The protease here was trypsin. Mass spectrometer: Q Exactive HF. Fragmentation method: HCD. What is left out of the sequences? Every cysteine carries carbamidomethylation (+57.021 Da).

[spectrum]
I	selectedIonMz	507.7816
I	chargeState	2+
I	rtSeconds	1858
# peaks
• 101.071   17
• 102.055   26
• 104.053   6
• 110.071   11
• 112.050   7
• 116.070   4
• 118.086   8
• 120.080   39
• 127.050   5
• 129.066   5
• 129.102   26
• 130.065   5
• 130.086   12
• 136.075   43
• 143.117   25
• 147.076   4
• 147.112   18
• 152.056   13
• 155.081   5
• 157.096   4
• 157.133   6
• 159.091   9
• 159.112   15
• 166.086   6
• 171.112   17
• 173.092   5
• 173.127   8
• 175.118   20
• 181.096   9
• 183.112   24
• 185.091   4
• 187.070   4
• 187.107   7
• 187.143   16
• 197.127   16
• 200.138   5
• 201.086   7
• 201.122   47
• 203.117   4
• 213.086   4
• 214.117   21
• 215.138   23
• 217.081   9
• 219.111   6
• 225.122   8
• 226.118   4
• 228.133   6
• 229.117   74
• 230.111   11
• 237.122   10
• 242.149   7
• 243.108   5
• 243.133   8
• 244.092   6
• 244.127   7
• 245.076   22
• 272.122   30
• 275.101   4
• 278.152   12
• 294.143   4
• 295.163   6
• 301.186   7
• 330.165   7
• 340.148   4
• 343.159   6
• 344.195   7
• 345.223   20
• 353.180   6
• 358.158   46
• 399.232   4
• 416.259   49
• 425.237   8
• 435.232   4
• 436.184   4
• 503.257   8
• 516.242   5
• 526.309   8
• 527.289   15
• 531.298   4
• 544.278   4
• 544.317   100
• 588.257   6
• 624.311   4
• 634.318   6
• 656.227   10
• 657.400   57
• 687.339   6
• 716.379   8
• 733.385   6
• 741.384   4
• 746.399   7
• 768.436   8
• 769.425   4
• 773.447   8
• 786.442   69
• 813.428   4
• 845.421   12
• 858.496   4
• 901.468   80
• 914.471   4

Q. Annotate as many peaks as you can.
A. [(544.317, "y5"), (901.468, "y8"), (229.117, "b2"), (786.442, "y7"), (657.400, "y6"), (416.259, "y4"), (201.122, "a2"), (358.158, "b3"), (102.055, "immonium E"), (143.117, "internal GL-28"), (215.138, "internal EI-28"), (245.076, "internal DE"), (175.118, "y1"), (345.223, "y3"), (171.112, "internal GL"), (101.071, "immonium Q"), (527.289, "y5-17"), (217.081, "internal DE-28"), (243.133, "internal EI"), (768.436, "y7-18"), (225.122, "internal EI-18"), (242.149, "internal IQ"), (330.165, "a3"), (129.066, "internal AG"), (340.148, "b3-18"), (399.232, "y4-17")]

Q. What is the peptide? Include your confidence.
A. LDEIQAGLR
Match confidence: 99%
Could also be: -

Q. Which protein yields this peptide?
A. Alanine--glyoxylate aminotransferase (LOC116300507, A0A6P8I9I0, Actinia tenebrosa), residues 61 to 69.